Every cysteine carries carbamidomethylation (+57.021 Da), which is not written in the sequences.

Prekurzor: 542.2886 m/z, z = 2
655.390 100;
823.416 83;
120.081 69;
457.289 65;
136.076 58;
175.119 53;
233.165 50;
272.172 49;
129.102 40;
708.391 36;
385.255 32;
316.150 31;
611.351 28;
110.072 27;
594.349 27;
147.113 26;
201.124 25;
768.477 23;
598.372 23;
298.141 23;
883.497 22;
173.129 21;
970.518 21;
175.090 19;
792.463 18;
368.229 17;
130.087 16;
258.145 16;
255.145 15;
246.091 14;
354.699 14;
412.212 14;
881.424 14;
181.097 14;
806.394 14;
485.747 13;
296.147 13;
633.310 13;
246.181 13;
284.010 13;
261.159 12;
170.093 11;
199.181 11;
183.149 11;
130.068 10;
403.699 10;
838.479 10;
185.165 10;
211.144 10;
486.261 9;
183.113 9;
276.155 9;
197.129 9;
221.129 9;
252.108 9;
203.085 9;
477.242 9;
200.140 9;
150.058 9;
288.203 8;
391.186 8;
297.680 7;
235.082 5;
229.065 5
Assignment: IFN(deam)NHGKPR (prob. 99%)
Modified residues: deamidation on N3
Elemental formula: C48H74N16O13
Precursor error: +0.5 ppm
Matched intensity: 40%
Bond coverage: 7 of 8
From protein: AP-3 complex subunit sigma-1 (AP3S1, Q92572)
Protein positions: 7-15
Observed mass: 1082.563 Da
Interpreted peaks: 175.119 y1 | 272.172 y2 | 457.289 y4 | 594.349 y5 | 297.680 y5^2 | 708.391 y6 | 354.699 y6^2 | 823.416 y7 | 412.212 y7^2 | 485.747 y8^2 | 261.159 b2 | 255.145 y2-NH3 | 806.394 y7-NH3 | 403.699 y7-NH3^2 | 233.165 a2 | 252.108 internal NH | 110.072 imm H | 120.081 imm F

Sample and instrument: Source organism: Homo sapiens. Fragmented by HCD.